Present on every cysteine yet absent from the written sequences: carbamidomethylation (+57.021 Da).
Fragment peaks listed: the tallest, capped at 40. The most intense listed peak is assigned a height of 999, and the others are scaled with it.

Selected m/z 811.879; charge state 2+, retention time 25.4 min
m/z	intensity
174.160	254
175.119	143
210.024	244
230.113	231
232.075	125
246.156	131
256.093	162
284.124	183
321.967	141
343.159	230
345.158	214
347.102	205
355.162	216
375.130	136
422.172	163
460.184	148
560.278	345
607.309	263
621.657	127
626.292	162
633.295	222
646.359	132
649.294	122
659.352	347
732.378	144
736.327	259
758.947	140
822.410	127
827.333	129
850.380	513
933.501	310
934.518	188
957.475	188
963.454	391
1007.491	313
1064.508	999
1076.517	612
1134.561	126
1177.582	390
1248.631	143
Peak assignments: y3 422.172, y5 649.294, y6 736.327, y7 850.380, y8 963.454, y9 1064.508, y10 1177.582, y11 1248.631, b3 375.130, int. CAL 345.158, int. DCA 347.102, int. DCAL 460.184
Rank 1: VDCALTINSNLCDK (high)
Mods: only the fixed ones; Elemental formula: C65H111N19O25S2; Theoretical neutral mass: 1621.7440 Da; Matched intensity: 38%; Bonds covered: 8 of 13; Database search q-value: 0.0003; Residues whose order the peaks leave open: V1-C3, N10-L11, C12-K14

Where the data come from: Sample from Nicotiana benthamiana. Recorded for this sample: material: leaf; treatment: biotin labelling; time: 30 min; extract: streptavidin enrichment of biotinylated proteins. Peptides were generated by digestion with trypsin. The spectra come from Q Exactive, and fragmentation was by HCD.